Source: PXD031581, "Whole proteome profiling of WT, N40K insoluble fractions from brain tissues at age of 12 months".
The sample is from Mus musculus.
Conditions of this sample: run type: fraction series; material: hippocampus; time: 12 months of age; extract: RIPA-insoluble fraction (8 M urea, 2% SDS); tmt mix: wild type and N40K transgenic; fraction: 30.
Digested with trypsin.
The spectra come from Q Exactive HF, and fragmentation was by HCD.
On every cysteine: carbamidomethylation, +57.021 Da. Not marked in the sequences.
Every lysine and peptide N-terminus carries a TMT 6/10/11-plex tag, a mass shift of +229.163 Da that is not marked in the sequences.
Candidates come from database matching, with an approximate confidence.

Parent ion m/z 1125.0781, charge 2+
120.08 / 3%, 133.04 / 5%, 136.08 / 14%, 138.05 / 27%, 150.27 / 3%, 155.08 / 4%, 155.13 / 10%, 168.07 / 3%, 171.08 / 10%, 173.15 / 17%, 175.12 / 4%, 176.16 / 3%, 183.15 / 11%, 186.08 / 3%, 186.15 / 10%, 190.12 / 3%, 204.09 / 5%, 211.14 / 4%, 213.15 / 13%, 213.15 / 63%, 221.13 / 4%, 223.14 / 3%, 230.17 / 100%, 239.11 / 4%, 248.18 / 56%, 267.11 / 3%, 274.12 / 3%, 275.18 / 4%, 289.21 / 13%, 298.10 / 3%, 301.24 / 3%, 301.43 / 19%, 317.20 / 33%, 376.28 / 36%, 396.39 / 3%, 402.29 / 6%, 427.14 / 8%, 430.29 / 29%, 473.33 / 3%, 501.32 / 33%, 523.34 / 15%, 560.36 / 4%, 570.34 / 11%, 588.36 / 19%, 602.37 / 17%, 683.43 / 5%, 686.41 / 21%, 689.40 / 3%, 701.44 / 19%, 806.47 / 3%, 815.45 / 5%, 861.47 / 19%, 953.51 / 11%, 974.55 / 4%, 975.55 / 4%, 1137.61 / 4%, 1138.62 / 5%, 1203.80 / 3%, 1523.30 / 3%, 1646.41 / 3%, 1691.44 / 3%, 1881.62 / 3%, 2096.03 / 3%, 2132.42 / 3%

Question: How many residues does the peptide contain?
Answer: 14 amino acid residues.

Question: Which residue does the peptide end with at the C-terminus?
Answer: K (lysine).

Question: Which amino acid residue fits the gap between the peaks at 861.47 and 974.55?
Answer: The spacing of 113.08 matches leucine or isoleucine (L/I), whose residue mass is 113.08.

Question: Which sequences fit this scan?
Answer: SLASLCLYCHEYFK, probability 0.99

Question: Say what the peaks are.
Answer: 120.08 [F immonium], 133.04 [C(cam) immonium], 136.08 [Y immonium], 230.17 [tag ion], 289.21 [a1], 317.20 [b1], 376.28 [y1], 402.29 [a2], 427.14 [internal CHE], 430.29 [b2], 473.33 [a3], 501.32 [b3], 523.34 [y2], 560.36 [a4], 570.34 [b4-H2O], 588.36 [b4], 683.43 [b5-H2O], 686.41 [y3], 701.44 [b5], 815.45 [y4], 861.47 [b6], 974.55 [b7], 975.55 [b7 M+1], 1137.61 [b8], 1138.62 [b8 M+1]